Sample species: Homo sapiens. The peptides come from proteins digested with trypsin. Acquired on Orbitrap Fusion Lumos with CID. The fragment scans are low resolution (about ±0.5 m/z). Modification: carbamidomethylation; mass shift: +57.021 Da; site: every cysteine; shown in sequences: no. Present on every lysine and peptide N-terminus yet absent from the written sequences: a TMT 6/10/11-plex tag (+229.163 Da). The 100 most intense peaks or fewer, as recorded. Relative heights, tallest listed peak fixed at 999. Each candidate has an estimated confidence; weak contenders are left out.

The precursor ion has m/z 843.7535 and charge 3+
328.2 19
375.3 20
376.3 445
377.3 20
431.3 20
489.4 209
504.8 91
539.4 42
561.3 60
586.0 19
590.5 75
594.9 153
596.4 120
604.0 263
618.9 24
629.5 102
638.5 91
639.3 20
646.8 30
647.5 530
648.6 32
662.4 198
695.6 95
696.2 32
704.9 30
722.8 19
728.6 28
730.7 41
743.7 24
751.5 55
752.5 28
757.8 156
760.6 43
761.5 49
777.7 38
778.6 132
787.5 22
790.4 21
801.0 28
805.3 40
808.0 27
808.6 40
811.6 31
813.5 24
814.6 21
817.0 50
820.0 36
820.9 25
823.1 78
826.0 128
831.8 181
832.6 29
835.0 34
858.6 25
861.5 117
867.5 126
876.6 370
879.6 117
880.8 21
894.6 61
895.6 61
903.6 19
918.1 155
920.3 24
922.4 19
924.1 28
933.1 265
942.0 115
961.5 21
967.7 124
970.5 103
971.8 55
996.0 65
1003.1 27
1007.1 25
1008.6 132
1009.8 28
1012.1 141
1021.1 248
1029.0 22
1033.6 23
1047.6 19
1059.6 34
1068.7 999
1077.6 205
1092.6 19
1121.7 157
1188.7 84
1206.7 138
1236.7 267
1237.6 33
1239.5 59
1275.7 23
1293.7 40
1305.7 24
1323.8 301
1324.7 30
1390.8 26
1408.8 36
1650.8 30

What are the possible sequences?
SASEFQELDSPDDTMGTIK (confidence 99%)

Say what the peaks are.
376.3 = y1; 377.3 = y1+i; 489.4 = y2; 504.8 = b7(2+); 590.5 = y3; 594.9 = y9-H2O(2+); 604.0 = y9(2+); 618.9 = b9(2+); 629.5 = y4-H2O; 638.5 = y10-H2O(2+); 647.5 = y4; 648.6 = y4+i; 662.4 = b10(2+); 704.9 = y11(2+); 751.5 = b5; 760.6 = y5-H2O; 778.6 = y5; 826.0 = y13(2+) or b13(2+); 861.5 = b6-H2O or y6-H2O; 867.5 = b14-H2O(2+); 876.6 = b14(2+); 879.6 = y6 or b6; 933.1 = b15-H2O(2+); 942.0 = b15(2+); 961.5 = b16-H2O(2+); 970.5 = b16(2+); 1008.6 = b7; 1009.8 = b7+i; 1012.1 = b17-H2O(2+); 1021.1 = b17(2+); 1068.7 = b18-H2O(2+); 1077.6 = b18(2+); 1121.7 = b8; 1188.7 = y9-H2O; 1206.7 = y9; 1236.7 = b9; 1237.6 = b9+i; 1275.7 = y10-H2O; 1293.7 = y10; 1305.7 = b10-H2O; 1323.8 = b10; 1324.7 = b10+i; 1390.8 = y11-H2O; 1408.8 = y11; 1650.8 = b13